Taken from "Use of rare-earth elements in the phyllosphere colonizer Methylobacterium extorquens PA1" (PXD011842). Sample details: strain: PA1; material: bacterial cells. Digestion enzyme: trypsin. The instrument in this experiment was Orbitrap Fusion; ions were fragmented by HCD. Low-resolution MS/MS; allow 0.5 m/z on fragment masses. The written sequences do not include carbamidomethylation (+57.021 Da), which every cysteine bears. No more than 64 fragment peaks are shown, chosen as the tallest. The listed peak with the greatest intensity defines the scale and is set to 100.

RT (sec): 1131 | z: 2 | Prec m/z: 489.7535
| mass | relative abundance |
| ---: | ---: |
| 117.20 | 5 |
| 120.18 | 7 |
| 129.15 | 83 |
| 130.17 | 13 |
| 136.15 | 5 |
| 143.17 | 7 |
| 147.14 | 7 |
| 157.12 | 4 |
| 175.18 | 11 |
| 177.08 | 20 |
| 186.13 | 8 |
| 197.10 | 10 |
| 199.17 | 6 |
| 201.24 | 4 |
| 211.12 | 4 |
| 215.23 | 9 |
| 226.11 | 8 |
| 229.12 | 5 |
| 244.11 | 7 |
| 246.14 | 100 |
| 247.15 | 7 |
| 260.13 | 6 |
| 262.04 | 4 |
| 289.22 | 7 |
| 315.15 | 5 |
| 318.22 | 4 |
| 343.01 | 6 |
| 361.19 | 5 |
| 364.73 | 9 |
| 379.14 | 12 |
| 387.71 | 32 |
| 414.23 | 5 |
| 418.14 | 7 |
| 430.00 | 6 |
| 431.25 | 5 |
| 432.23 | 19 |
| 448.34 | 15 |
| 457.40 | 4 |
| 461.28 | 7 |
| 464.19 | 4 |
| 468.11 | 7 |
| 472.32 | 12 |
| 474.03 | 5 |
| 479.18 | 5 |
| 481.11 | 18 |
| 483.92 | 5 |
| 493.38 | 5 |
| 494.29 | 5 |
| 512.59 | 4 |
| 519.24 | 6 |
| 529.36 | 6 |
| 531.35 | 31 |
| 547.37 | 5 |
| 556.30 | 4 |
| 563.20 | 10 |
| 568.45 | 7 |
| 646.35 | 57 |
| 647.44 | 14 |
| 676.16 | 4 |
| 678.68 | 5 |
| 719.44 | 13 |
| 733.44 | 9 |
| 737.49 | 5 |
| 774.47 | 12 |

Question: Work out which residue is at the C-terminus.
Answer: Arginine, R.

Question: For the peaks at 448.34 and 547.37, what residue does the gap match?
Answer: The spacing of 99.03 matches valine (V), whose residue mass is 99.07.

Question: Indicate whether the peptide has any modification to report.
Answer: No.

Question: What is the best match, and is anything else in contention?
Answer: GFKDVADAR
Certainty: confident, 99%

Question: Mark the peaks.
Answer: y2 at 246.14; y6 at 646.35; y7(2+) at 387.71; y5 at 531.35; a2 at 177.08; y4 at 432.23; prec-H2O(2+) at 481.11; b4 at 448.34; y6 isotope at 647.44; y7 at 774.47; y1 at 175.18; b7 at 733.44; imm. F at 120.18; b5-H2O at 529.36; b4-NH3 at 431.25; y3 at 361.19; b5 at 547.37; y4-H2O at 414.23; y1-H2O at 157.12

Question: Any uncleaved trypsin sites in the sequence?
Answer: Missed cleavage count: 1; located after K3.

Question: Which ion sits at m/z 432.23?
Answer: The annotation at m/z 432.23 is y4, which stands for the last 4 residues (ADAR), charge 1+.

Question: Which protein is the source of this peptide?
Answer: M3 family oligoendopeptidase (KEC54_15475, A0AAX3W9E2), residues 275 to 283; it is shared, with other genes numbering 2.

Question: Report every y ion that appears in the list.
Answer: y1, y2, y3, y4, y5, y6 and y7.